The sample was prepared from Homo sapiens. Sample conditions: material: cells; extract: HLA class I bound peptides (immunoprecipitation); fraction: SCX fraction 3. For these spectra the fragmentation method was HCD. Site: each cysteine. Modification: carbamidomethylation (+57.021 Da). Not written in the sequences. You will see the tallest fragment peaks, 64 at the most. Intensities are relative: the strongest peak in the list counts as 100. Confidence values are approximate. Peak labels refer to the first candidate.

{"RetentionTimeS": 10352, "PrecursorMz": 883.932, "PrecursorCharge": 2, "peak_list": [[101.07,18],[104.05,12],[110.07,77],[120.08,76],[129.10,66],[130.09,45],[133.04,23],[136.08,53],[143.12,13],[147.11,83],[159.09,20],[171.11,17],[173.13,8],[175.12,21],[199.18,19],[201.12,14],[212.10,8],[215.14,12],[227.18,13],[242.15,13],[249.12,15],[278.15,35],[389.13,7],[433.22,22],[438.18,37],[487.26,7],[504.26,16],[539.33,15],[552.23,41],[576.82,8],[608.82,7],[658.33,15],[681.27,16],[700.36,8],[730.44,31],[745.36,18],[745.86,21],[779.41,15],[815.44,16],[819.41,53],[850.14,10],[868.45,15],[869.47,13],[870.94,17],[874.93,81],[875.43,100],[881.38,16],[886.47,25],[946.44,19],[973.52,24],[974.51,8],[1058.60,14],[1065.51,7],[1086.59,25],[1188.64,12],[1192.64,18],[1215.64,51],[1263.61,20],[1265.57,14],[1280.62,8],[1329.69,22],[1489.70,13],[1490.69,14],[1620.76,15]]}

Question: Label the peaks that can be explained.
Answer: {"y1": 147.11, "y2": 278.15, "y3": 438.18, "y4": 552.23, "y5": 681.27, "y7": 881.38, "y9": 1065.51, "y11": 1263.61, "y14(2+)": 819.41, "b3": 433.22, "b4": 504.26, "b7": 815.44, "b8": 886.47, "b9": 973.52, "b9(2+)": 487.26, "b10": 1086.59, "b11": 1215.64, "b12": 1329.69, "b13": 1489.70, "b13(2+)": 745.36, "b14": 1620.76, "y1-18": 129.10, "y1-17": 130.09, "a2": 249.12, "a10": 1058.60, "prec-18(2+)": 874.93, "prec-17(2+)": 875.43, "internal SL-28": 173.13, "internal SL": 201.12, "internal TL": 215.14, "M immonium": 104.05, "F immonium": 120.08, "C(cam) immonium": 133.04, "b13(2+)+i": 745.86, "b13+i": 1490.69}

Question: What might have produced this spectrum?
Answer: EFRAPTLASLENCMK
Estimated probability: 99%